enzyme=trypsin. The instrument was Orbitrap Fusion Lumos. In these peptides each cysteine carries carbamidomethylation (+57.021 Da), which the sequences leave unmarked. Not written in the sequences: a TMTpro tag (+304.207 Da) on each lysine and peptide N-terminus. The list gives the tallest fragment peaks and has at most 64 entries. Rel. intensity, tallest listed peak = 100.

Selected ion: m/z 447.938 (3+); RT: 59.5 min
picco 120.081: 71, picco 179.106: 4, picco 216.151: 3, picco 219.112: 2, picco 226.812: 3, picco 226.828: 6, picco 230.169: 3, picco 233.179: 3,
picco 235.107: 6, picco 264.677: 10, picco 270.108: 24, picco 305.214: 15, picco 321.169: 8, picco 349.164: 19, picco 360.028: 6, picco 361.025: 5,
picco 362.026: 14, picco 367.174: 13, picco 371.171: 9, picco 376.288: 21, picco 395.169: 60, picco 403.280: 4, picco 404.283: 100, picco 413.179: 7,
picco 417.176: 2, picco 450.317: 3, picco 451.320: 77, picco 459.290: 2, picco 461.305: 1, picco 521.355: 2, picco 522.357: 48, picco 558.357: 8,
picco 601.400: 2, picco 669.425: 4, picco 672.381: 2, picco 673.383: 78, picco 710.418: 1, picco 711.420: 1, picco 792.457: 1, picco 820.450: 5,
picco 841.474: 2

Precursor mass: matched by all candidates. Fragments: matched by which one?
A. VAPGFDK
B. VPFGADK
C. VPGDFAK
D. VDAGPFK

Candidate C: VPGDFAK. Matched ions (b and y): 2 for A, 3 for B, 8 for C and 2 for D.

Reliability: 0.99
Assigned peaks: y1 = 451.320 | y2 = 522.357 | y3 = 669.425 | y5 = 841.474 | b1 = 404.283 | b3 = 558.357 | b4 = 673.383 | b5 = 820.450 | a1 = 376.288 | a5 = 792.457 | FA internal = 219.112 | PGD internal = 270.108 | PGDF internal = 417.176 | imm. F = 120.081 | whole tag = 305.214